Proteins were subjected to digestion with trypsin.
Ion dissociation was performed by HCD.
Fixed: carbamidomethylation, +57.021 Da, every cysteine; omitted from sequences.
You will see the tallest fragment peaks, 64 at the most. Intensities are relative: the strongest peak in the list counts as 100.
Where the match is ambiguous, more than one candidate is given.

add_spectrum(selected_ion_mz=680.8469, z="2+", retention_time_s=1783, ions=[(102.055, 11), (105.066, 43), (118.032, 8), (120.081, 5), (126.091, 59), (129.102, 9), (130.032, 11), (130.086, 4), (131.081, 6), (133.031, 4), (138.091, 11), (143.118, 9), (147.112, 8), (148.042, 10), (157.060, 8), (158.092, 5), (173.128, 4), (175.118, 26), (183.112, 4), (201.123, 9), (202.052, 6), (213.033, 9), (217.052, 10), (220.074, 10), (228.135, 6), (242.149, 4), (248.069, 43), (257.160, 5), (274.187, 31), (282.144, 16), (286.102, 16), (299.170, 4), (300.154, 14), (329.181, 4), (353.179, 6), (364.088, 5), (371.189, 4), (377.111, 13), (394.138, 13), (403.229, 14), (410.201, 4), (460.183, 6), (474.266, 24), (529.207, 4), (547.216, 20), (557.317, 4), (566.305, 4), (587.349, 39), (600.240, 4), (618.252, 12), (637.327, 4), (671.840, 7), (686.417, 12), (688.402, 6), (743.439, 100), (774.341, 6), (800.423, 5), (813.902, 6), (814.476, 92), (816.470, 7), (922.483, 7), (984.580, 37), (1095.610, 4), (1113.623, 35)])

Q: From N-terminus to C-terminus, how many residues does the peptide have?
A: 12 residues long.

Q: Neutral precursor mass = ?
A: Mass (neutral) 1359.679 Da, computed as (m/z − 1.00728) × 2.

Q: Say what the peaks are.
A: y1 at 175.118, y2 at 274.187, y3 at 403.229, y4 at 474.266, y5 at 587.349, y6 at 686.417, y7 at 743.439, y8 at 814.476, y9 at 984.580, y10 at 1113.623, y10++ at 557.317, y11++ at 637.327, b2 at 248.069, b3 at 377.111, b4 at 547.216, b5 at 618.252, b7 at 774.341, y1-NH3 at 158.092, y2-NH3 at 257.160, y10-H2O at 1095.610, b4-H2O at 529.207, b5-H2O at 600.240, a2 at 220.074, prec-H2O++ at 671.840, internal AGV at 228.135, internal K[Acetyl]A at 242.149, internal EK[Acetyl]-H2O at 282.144, internal K[Acetyl]AG at 299.170, internal EK[Acetyl] at 300.154, internal EK[Acetyl]A-H2O at 353.179, internal EK[Acetyl]A at 371.189, internal CEK[Acetyl] at 460.183, E immonium at 102.055, K(ac)-NH3 immonium at 126.091, K(ac) immonium at 143.118

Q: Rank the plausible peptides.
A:
* SCEK[Acetyl]AGVLAEVR | strong, 90%

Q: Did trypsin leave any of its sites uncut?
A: No site was missed.

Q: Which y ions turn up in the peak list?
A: y1, y2, y3, y4, y5, y6, y7, y8, y9, y10 and y11.

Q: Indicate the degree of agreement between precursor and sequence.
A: Calculated m/z 680.8481 implies an error of -1.8 ppm.